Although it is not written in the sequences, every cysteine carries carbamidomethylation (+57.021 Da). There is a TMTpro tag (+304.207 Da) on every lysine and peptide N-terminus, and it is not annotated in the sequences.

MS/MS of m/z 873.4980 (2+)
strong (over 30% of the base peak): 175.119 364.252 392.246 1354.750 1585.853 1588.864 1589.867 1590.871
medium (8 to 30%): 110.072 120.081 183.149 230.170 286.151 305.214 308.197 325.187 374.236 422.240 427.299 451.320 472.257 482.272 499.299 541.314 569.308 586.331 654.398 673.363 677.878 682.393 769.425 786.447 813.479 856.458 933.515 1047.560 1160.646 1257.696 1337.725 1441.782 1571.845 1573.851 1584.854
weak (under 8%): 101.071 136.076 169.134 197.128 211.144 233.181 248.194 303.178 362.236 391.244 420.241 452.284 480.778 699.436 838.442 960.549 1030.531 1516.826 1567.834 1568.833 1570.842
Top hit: SPPLNFLSSPVQR (confident, 99%)
Modified residues: only the fixed ones; Molecular formula: C73[13C]7H129N19[15N]2O22; Theoretical neutral mass: 1744.9797 Da; Error: +1.0 ppm; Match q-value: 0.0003; Organism: Homo sapiens; Residues whose order the peaks leave open: P3-L4, P10-V11
Peak assignments: 101.071 imm. Q, 120.081 imm. F, 169.134 internal-PV-CO, 175.119 y1, 183.149 internal-PL-CO, 197.128 internal-PV, 211.144 internal-PL, 286.151 y2-NH3, 303.178 y2, 305.214 tag ion, 308.197 internal-PPL, 325.187 internal-PLN, 364.252 a1, 392.246 b1, 422.240 internal-PPLN, 472.257 internal-PLNF, 482.272 y4-NH3, 499.299 y4, 569.308 y5-NH3, 586.331 y5, 673.363 y6, 677.878 y12²⁺, 682.393 internal-PPLNFL, 699.436 b4, 769.425 y7-NH3, 786.447 y7, 813.479 b5, 933.515 y8, 960.549 b6, 1030.531 y9-NH3, 1047.560 y9, 1257.696 y11, 1337.725 y12-NH3, 1354.750 y12

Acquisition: Species of origin: Homo sapiens. Time-resolved IMPRINTS-CETSA (thermal shift proteomics) study of PC3 prostate cancer cells treated with 1 mM gemfibrozil, to find proteins whose thermal stability changes over time after treatment. DMSO control and four treatment times (30 min, 2 h, 6 h, 12 h) in three biological replicates were TMT16-multiplexed per heating temperature and fractionated before LC-MS. The enzyme used for digestion was trypsin. Mass spectrometer Q Exactive, fragmentation HCD.